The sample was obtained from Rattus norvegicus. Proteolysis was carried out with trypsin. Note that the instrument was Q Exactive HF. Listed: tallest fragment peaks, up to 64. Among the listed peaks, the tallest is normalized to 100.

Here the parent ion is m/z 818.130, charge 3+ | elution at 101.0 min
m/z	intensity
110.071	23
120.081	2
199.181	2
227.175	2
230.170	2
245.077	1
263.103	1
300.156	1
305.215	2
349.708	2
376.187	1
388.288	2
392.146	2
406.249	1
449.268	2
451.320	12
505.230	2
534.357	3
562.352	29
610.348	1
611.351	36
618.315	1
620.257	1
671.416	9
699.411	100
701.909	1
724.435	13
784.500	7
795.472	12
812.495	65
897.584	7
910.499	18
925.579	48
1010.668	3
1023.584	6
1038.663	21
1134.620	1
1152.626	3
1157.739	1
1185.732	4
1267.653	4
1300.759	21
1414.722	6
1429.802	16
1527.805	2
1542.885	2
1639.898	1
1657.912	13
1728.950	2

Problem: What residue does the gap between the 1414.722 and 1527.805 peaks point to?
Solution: Observed difference: 113.083. Matching residue: leucine or isoleucine (L/I). Residue mass: 113.084.

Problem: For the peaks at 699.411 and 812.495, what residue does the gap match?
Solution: It works out to 113.084, which fits leucine or isoleucine (L/I) (residue mass 113.084).

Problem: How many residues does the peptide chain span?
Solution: Residues: 16.

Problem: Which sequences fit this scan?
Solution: (+304.21)-SGLHIIIFDEIDAIC(+57.02)K(+304.21) - firm

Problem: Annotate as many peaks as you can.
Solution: 699.411 = b4, 812.495 = b5, 925.579 = b6, 611.351 = y2, 562.352 = b3, 110.071 = Imm-H, 1300.759 = b9, 1038.663 = b7, 910.499 = y5, 1429.802 = b10, 1657.912 = b12, 724.435 = y3, 451.320 = y1, 795.472 = y4, 671.416 = a4, 784.500 = a5, 897.584 = a6, 1023.584 = y6, 1414.722 = y9, 1267.653 = y8, 1185.732 = b8, 1010.668 = a7, 1152.626 = y7, 534.357 = a3, 305.215 = whole tag, 1527.805 = y10, 120.081 = Imm-F, 505.230 = int(IFDE), 1728.950 = b13, 449.268 = b2, 1542.885 = b11, 227.175 = int(II), 392.146 = int(FDE), 199.181 = int(II-CO), 376.187 = int(IFD), 263.103 = int(FD), 1134.620 = y7-H2O, 245.077 = int(DE), 1157.739 = a8, 300.156 = int(IDA), 1639.898 = b12-H2O

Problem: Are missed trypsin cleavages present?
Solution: Missed cleavages: none.